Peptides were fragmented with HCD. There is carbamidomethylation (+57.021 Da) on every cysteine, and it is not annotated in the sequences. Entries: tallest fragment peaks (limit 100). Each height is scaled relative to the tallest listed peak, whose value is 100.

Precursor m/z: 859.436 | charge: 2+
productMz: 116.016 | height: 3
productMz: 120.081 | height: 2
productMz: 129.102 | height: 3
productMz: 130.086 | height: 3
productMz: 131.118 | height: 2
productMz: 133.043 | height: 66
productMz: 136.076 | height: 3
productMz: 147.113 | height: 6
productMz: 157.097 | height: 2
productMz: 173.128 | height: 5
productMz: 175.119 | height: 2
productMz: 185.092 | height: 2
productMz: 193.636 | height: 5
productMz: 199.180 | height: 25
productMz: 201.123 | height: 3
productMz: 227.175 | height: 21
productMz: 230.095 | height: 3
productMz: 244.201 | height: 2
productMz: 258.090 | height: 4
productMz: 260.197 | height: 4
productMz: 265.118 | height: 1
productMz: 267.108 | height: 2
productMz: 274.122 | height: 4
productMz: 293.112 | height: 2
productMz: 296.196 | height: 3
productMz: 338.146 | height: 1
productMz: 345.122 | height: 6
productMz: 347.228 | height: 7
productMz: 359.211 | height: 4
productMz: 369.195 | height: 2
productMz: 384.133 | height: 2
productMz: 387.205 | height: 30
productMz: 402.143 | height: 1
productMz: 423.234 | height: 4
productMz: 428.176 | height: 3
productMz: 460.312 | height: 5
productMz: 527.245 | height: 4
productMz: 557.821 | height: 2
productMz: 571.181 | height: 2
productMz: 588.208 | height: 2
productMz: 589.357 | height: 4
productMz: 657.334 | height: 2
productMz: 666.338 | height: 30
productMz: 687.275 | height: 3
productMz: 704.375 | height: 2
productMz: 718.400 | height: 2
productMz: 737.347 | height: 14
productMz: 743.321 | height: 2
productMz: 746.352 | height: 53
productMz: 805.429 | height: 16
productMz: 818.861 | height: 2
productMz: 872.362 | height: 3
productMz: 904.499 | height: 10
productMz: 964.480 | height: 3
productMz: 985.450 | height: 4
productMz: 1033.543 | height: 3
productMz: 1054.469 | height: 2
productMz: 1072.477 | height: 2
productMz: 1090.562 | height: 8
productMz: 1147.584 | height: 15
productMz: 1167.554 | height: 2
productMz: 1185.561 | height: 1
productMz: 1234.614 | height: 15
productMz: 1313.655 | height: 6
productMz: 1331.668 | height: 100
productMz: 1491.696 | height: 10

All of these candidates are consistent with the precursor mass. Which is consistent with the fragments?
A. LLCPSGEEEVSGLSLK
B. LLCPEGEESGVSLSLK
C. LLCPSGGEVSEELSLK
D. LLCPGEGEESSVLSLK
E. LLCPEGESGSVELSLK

C (LLCPSGGEVSEELSLK). The matched b and y ions number 13 for A, 12 for B, 18 for C, 12 for D and 12 for E.

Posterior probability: 99%
Annotation: 129.102: y1-H2O, 130.086: y1-NH3, 133.043: immonium C(cam), 147.113: y1, 157.097: int PS-CO, 173.128: int LS-CO, 185.092: int PS, 199.180: a2, 201.123: int LS, 227.175: b2, 230.095: int CP-CO, 258.090: int CP, 260.197: y2, 274.122: int LC, 345.122: int CPS, 347.228: y3, 359.211: a3, 369.195: b3-H2O, 387.205: b3, 402.143: int CPSG, 428.176: int PSGGE, 460.312: y4, 527.245: int PSGGEV, 589.357: y5, 657.334: y13-H2O²⁺, 666.338: y13²⁺, 718.400: y6, 737.347: y14-H2O²⁺, 746.352: y14²⁺, 805.429: y7, 904.499: y8, 1033.543: y9, 1090.562: y10, 1147.584: y11, 1234.614: y12, 1313.655: y13-H2O, 1331.668: y13, 1491.696: y14